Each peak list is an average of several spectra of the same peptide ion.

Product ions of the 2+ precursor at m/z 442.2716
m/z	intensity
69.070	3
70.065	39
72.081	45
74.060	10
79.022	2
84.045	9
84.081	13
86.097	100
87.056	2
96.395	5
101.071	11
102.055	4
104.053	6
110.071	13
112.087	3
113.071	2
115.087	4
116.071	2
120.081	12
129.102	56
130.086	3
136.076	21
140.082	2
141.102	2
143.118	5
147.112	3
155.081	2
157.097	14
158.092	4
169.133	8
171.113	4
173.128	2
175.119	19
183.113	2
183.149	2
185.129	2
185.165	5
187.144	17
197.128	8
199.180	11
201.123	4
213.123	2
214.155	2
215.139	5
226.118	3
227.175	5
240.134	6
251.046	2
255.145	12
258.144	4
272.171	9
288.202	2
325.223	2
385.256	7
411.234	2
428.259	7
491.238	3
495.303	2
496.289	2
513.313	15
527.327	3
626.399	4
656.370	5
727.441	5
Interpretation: GVTLQLPR
ID confidence: 99%
Theoretical neutral mass: 882.5287 Da; Share of listed intensity explained: 71%
Annotation: [(70.065, "immonium P"), (72.081, "immonium V"), (74.060, "immonium T"), (84.045, "immonium Q-NH3"), (86.097, "immonium L/I"), (101.071, "immonium Q"), (112.087, "immonium R-NH3"), (129.102, "a2"), (157.097, "b2"), (158.092, "y1-NH3"), (173.128, "internal VT-CO"), (175.119, "y1"), (183.113, "internal VT-H2O"), (187.144, "internal TL-CO"), (197.128, "internal TL-H2O"), (201.123, "internal VT"), (215.139, "internal TL"), (240.134, "b3-H2O"), (255.145, "y2-NH3"), (258.144, "b3"), (272.171, "y2"), (385.256, "y3"), (495.303, "y4-H2O"), (496.289, "y4-NH3"), (513.313, "y4"), (626.399, "y5"), (727.441, "y6")]

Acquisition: Taxon: Escherichia coli. The experiment used HCD for fragmentation.